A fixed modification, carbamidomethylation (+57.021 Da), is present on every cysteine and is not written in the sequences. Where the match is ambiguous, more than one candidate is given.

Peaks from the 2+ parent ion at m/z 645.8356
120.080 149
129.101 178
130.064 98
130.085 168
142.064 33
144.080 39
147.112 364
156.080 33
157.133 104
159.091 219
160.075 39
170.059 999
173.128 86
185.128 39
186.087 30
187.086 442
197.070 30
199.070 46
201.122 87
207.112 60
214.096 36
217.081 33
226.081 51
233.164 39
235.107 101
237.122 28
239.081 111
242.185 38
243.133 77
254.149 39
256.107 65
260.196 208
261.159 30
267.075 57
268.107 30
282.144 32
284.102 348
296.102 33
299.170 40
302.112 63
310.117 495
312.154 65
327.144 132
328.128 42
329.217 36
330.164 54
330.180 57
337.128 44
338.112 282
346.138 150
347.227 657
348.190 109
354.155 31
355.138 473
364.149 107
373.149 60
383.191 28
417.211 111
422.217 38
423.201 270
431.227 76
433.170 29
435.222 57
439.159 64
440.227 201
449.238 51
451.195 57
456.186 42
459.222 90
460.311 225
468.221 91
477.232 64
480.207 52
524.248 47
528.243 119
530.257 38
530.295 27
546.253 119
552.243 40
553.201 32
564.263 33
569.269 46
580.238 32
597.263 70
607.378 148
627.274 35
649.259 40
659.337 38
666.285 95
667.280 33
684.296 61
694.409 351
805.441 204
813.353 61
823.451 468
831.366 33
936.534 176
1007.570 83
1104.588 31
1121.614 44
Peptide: WN(-17.03)AIESFISLK
Match probability: 0.75
Also possible: another sequence or form (prob. 0.25)
Observed mass: 1289.657 Da
Fragment matches: 120.080: Imm-F, 129.101: y1-H2O, 130.085: y1-NH3, 147.112: y1, 157.133: int. AI-CO, 159.091: Imm-W, 173.128: int. IS-CO, 185.128: int. AI, 199.070: int. ES-H2O, 201.122: int. IS, 207.112: int. SF-CO, 217.081: int. ES, 233.164: int. FI-CO, 235.107: int. SF, 242.185: y2-H2O, 243.133: int. IE, 256.107: a2, 260.196: y2, 261.159: int. FI, 267.075: b2-NH3, 282.144: int. N(-17.03)AI, 284.102: b2, 312.154: int. IES-H2O, 327.144: a3, 329.217: y3-H2O, 330.164: int. IES, 330.180: int. SFI-H2O, 337.128: b3-H2O, 338.112: b3-NH3, 346.138: int. ESF-H2O, 347.227: y3, 348.190: int. SFI, 355.138: b3, 364.149: int. ESF, 435.222: int. SFIS, 440.227: a4, 451.195: b4-NH3, 460.311: y4, 468.221: b4, 477.232: int. IESF, 569.269: a5, 580.238: b5-NH3, 597.263: b5, 607.378: y5, 666.285: b6-H2O, 684.296: b6, 694.409: y6, 805.441: y7-H2O, 813.353: b7-H2O, 823.451: y7, 831.366: b7, 936.534: y8, 1007.570: y9, 1104.588: y10

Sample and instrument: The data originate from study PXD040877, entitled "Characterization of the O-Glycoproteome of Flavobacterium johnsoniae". The origin of the sample is Flavobacterium johnsoniae UW101. Experimental condition: strain: UW101; material: soluble fraction; extract: SDS-PAGE gel bands, trypsin digest. Proteolysis was carried out with trypsin. Data acquired on Orbitrap Fusion Lumos.